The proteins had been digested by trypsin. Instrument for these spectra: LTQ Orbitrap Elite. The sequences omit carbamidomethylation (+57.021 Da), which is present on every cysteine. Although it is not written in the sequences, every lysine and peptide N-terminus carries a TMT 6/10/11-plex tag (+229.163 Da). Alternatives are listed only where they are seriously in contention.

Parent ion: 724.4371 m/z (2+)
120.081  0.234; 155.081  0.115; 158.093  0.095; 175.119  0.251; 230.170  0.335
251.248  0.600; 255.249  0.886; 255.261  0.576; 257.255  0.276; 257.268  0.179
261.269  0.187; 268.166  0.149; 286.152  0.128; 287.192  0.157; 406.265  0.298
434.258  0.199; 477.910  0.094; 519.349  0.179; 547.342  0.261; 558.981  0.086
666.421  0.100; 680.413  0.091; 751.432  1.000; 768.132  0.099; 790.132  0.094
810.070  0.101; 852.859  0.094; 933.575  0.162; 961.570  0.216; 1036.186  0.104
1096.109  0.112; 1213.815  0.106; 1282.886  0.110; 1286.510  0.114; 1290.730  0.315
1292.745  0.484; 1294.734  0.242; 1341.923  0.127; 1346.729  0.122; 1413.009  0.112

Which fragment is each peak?
120.081 = imm. F, 158.093 = y1-NH3, 175.119 = y1, 230.170 = whole tag, 268.166 = int. GPL, 286.152 = y2-NH3, 287.192 = b1, 406.265 = a2, 434.258 = b2, 519.349 = a3, 547.342 = b3, 680.413 = y6-NH3, 751.432 = b5, 933.575 = a7, 961.570 = b7

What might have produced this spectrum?
GFLFGPLLAQR (high, 99%)

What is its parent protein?
Adenine phosphoribosyltransferase (A0A3Q2CGX3), residues 70 to 80.

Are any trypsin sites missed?
None present.